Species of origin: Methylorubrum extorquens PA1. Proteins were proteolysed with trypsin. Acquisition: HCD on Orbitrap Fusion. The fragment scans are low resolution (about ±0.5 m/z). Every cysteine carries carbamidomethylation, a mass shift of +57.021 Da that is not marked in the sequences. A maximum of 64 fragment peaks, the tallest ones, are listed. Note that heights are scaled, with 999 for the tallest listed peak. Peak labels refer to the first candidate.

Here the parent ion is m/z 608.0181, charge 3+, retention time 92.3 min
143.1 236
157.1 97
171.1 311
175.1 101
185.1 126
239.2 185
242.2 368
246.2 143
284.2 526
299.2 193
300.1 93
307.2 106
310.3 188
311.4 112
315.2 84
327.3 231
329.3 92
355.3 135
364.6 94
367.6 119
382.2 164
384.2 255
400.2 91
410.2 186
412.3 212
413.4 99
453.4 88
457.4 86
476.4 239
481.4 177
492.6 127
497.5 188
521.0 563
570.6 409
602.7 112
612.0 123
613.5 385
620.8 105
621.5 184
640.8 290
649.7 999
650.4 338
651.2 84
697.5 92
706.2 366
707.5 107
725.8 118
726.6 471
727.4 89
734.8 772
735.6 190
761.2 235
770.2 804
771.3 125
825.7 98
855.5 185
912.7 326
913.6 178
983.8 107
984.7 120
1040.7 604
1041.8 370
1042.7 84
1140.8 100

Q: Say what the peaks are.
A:
171.1: b2
175.1: y1
246.2: y2
284.2: b3
307.2: y5 2+
327.3: y3-H2O or a4
355.3: b4
412.3: b5
476.4: y4
492.6: y9 2+
521.0: y10 2+
570.6: y11 2+
613.5: y5
620.8: y12 2+
649.7: y13 2+
706.2: y14 2+
726.6: y6
727.4: y6 M+1
734.8: y15 2+
770.2: y16 2+
825.7: y7
855.5: y18 2+
912.7: y8
913.6: y8 M+1
983.8: y9
1040.7: y10
1041.8: y10 M+1

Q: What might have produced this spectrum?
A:
- LGIAGLGTVGASVLHMVAR	almost certain

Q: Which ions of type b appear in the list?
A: b2, b3, b4 and b5.

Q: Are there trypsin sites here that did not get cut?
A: None.